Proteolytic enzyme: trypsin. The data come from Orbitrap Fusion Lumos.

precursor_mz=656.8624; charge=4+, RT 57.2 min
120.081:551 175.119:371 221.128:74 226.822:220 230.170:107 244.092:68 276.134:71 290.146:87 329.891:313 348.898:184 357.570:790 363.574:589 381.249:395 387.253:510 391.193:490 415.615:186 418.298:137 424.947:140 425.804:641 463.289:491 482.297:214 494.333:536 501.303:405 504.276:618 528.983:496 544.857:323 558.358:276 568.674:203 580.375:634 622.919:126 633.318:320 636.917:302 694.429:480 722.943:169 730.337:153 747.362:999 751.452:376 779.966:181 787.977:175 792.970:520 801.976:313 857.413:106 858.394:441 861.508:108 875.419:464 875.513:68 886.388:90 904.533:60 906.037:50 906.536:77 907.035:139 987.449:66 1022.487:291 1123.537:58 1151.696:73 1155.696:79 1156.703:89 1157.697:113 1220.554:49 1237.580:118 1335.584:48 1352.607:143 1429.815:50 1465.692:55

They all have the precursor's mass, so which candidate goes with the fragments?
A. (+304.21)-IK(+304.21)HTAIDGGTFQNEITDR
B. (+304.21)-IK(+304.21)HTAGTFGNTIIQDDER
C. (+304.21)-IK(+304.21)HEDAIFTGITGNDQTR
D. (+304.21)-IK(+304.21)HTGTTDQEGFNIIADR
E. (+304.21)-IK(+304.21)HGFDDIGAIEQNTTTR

A
b and y ion matches: 30 for A, 10 for B, 5 for C, 8 for D and 6 for E.

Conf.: high, 99%
Matched peaks:
- 175.119: y(1)
- 290.146: y(2)
- 391.193: y(3)
- 504.276: y(4)
- 633.318: y(5)
- 747.362: y(6)
- 875.419: y(7)
- 1022.487: y(8)
- 1123.537: y(9)
- 1237.580: y(11)
- 1352.607: y(12)
- 1465.692: y(13)
- 418.298: b(1)
- 425.804: b(2)++
- 494.333: b(3)++
- 329.891: b(3)+++
- 544.857: b(4)++
- 363.574: b(4)+++
- 580.375: b(5)++
- 387.253: b(5)+++
- 636.917: b(6)++
- 424.947: b(6)+++
- 694.429: b(7)++
- 463.289: b(7)+++
- 722.943: b(8)++
- 482.297: b(8)+++
- 751.452: b(9)++
- 501.303: b(9)+++
- 801.976: b(10)++
- 875.513: b(11)++
- 730.337: y(6)-NH3
- 857.413: y(7)-H2O
- 858.394: y(7)-NH3
- 1220.554: y(11)-NH3
- 1335.584: y(12)-NH3
- 792.970: b(10)-H2O++
- 244.092: internal NE
- 276.134: internal FQ
- 120.081: imm. F